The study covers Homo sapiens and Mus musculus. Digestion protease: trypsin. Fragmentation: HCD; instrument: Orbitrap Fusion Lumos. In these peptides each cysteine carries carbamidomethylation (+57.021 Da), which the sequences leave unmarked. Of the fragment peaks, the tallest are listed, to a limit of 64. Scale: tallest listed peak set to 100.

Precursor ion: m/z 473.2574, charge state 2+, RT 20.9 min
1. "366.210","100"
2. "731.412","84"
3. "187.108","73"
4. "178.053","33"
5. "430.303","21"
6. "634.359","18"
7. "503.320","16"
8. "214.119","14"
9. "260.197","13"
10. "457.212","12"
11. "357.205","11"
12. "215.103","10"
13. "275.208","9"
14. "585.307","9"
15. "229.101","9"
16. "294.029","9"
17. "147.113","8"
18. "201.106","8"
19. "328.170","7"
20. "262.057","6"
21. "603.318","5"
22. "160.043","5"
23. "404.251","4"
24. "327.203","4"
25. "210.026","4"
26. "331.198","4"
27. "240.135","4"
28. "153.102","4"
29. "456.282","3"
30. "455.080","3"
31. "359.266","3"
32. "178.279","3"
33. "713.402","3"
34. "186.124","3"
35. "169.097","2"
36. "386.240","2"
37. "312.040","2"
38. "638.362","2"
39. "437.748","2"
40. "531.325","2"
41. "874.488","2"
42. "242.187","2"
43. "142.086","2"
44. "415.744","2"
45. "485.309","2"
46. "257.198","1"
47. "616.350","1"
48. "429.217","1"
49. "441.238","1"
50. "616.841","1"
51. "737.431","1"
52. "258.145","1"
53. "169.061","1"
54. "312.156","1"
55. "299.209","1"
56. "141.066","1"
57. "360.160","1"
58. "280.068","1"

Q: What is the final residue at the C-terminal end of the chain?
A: It is lysine (K).

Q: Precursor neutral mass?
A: The calculation (m/z − 1.00728) × 2 returns 944.500 Da.

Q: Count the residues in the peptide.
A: A total of 8 residues.

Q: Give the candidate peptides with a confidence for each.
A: DVPMVEKK 99%

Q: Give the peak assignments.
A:
y6++: 366.210
y6+: 731.412
a2+: 187.108
y5+: 634.359
y4+: 503.320
internal-PMVE: 457.212
y6-H2O++: 357.205
b2+: 215.103
y2+: 275.208
internal-PMVEK: 585.307
internal-PM: 229.101
y1+: 147.113
internal-PM-CO: 201.106
internal-VPM: 328.170
y3+: 404.251
internal-EK-H2O: 240.135
y6-H2O+: 713.402
y3-H2O+: 386.240
y7++: 415.744
y4-H2O+: 485.309
y2-H2O+: 257.198
y5-H2O+: 616.350
internal-EK: 258.145
b3+: 312.156
internal-MVE: 360.160
Probable co-eluting peptide: ANGTTVHVGIHPSK/3 at m/z 473.26, with y3+ 331.198, y6+ 638.362, y7+ 737.431, y8+ 874.488